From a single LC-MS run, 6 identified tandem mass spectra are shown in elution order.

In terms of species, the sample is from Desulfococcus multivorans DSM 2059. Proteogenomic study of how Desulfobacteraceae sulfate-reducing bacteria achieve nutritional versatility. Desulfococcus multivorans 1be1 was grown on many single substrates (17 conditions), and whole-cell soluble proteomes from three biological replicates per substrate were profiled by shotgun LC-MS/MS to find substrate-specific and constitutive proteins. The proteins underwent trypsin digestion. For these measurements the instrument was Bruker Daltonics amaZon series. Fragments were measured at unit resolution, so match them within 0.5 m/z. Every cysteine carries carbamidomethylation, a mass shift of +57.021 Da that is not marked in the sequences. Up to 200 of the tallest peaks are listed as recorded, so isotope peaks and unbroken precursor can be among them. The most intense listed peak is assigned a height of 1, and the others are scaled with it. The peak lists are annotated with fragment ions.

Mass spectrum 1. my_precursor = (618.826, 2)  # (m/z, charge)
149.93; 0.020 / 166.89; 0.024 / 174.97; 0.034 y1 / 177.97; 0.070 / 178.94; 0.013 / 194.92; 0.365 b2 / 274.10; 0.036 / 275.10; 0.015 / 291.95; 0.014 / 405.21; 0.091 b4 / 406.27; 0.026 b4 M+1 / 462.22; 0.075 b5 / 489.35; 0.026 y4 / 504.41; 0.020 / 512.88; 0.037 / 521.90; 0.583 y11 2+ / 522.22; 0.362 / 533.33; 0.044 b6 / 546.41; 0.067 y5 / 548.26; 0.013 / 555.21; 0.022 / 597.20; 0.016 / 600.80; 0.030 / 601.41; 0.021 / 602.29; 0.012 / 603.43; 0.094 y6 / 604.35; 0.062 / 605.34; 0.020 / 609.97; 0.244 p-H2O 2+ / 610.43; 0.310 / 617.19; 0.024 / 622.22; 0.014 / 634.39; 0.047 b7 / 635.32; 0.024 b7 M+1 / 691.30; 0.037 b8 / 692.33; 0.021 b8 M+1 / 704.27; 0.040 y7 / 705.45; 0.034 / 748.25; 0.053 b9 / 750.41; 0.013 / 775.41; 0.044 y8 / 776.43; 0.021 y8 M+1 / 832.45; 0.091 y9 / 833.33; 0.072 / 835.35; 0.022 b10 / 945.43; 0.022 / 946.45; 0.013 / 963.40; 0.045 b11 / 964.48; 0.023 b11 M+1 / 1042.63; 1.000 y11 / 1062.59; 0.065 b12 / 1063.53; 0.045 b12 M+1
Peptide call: GHPIGATGGSQVR (99%)
Modified residues: none; Order taken from the database: G1-H2, P3-I4

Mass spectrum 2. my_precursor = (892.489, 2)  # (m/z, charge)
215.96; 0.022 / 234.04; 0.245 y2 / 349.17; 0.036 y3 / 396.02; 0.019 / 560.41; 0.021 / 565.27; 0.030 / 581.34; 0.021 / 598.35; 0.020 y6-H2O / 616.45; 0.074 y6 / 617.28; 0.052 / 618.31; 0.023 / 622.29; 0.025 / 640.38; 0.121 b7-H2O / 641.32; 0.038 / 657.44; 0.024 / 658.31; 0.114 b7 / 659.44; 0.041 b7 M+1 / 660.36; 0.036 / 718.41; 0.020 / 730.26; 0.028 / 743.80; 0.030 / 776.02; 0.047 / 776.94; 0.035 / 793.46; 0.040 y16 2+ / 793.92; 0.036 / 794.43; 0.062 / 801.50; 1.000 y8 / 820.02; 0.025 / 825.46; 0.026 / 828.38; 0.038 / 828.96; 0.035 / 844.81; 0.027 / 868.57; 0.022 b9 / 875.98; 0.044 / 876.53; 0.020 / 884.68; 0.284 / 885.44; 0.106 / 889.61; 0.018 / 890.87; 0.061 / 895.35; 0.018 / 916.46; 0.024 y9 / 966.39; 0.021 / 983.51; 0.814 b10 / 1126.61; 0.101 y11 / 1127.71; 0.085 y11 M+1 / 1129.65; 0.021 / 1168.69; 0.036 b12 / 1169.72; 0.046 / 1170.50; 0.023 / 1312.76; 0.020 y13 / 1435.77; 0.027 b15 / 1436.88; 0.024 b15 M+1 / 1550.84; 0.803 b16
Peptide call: VVTATGEPIDGKGPIDSK (90%)
Modified residues: none; Order taken from the database: T3-T5, G6-E7, P8-I9, G11-K12, G13-I15, S17-K18

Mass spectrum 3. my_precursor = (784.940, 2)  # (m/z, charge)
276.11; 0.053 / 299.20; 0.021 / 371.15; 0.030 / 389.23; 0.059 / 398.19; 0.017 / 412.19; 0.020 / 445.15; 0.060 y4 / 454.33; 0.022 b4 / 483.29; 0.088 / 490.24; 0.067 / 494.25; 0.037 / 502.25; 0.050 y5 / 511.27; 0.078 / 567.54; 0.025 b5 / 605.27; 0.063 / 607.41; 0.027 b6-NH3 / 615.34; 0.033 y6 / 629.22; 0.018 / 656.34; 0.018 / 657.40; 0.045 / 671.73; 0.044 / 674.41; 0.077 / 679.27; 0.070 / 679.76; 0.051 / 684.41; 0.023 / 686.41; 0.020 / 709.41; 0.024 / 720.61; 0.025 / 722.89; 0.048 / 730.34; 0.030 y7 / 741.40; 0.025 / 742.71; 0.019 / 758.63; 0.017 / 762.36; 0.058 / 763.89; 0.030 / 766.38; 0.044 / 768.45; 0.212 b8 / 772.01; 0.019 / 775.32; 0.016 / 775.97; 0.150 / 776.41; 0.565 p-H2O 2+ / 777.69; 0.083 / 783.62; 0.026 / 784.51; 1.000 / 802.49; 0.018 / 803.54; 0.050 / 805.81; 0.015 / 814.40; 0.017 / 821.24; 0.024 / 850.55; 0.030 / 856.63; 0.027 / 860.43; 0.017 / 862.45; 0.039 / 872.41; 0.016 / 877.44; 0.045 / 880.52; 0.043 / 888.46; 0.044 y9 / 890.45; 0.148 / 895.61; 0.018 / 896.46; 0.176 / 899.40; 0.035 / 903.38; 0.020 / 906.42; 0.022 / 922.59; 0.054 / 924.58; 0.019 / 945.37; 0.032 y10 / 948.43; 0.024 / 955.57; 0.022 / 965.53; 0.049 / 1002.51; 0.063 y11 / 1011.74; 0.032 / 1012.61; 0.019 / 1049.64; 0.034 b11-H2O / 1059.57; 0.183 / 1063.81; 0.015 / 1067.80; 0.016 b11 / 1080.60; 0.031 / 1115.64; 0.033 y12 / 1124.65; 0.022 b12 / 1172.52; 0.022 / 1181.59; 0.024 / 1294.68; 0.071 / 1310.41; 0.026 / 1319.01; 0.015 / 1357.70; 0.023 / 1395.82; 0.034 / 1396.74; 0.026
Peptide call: ILNLIGGSADLGPSNK (99%)
Modified residues: none; Order taken from the database: I1-L4, P13-K16

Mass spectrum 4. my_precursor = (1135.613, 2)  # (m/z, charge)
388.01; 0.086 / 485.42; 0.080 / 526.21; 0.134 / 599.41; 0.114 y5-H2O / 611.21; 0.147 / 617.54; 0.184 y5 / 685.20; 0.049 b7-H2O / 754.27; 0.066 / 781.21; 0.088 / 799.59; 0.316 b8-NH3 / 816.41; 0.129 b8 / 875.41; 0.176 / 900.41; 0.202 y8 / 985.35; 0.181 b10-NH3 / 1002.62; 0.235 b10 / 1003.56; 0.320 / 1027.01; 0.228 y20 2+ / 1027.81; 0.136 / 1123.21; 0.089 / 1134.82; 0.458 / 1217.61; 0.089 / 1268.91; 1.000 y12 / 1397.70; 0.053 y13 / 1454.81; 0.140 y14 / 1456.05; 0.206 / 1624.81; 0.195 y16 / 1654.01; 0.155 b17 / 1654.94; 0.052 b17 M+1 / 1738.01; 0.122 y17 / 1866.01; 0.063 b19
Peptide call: AFTNVLGIGEPGTLLGILVEEK (90%)
Modified residues: none; Order taken from the database: A1-F2, T3-V5, G7-I8, P11-L14, L15-I17, L18-V19, E20-K22

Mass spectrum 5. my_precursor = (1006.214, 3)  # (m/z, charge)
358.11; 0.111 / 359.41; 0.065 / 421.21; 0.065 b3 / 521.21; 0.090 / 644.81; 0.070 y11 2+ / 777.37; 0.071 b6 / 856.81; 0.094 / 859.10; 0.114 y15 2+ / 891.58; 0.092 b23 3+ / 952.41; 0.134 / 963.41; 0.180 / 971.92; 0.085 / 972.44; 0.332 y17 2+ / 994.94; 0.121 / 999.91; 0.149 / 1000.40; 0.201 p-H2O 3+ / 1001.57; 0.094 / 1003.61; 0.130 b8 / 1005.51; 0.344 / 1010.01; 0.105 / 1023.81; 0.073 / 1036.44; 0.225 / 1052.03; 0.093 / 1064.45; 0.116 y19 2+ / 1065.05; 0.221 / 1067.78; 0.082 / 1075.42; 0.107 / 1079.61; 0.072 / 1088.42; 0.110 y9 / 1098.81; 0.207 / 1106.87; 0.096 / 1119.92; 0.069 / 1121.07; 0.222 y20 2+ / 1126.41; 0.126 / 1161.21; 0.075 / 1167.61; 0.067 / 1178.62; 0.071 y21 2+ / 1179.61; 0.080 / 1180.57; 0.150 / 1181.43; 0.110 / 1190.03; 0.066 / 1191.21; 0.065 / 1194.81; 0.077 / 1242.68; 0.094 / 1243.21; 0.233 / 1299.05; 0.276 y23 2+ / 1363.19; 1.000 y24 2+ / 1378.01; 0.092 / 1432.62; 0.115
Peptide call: YKELQDIIAILGIEELSEEDRLTVAR (90%)
Modified residues: none; Order taken from the database: Y1-K2, L4-Q5, G12-E15, L16-S17, E18-T23, V24-R26

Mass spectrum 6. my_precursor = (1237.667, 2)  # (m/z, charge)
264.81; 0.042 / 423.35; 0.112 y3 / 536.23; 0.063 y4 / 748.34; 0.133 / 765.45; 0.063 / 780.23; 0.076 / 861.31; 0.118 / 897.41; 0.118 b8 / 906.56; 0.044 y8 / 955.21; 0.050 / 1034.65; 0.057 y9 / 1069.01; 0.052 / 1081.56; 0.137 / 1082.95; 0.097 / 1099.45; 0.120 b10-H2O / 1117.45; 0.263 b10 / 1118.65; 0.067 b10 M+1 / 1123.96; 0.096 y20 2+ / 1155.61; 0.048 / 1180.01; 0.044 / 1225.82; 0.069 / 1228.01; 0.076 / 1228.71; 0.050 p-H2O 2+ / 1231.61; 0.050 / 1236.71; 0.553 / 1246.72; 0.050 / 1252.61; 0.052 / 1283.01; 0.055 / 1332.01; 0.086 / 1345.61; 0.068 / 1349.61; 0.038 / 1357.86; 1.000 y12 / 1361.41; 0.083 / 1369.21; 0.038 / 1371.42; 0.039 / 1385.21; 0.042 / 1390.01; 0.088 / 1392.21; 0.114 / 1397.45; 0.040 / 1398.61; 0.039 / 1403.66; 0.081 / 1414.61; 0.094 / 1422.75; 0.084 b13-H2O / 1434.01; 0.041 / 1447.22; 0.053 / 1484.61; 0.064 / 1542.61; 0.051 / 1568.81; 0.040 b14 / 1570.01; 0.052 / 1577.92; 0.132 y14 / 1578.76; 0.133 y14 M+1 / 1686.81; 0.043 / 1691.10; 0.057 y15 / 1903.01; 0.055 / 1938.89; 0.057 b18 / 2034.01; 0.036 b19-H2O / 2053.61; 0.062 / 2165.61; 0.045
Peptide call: DLSTYGFLGYPLLQAADIIIYK (90%)
Modified residues: none; Order taken from the database: D1-L2, S3-F7, G9-Y10, P11-L13, A15-I18, I20-K22